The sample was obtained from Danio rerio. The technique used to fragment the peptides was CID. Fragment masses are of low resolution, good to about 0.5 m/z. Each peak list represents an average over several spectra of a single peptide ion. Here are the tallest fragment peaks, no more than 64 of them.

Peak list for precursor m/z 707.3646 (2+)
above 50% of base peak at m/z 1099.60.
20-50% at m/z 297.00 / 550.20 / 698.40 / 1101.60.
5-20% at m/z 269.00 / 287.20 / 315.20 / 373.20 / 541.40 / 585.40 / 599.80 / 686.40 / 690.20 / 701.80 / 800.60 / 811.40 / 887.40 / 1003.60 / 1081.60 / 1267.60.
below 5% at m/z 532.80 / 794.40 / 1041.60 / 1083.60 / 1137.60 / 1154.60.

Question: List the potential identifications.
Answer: AGSVPDSNTPDILK 99%

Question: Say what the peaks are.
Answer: 287.20: a4, 315.20: b4, 373.20: y3, 541.40: y10-H2O(2+), 550.20: y10(2+), 585.40: y5, 599.80: y11(2+), 686.40: y6, 698.40: precursor-H2O(2+), 800.60: y7, 811.40: b9-H2O, 887.40: y8, 1041.60: b11, 1081.60: y10-H2O, 1099.60: y10, 1137.60: b12-NH3, 1154.60: b12, 1267.60: b13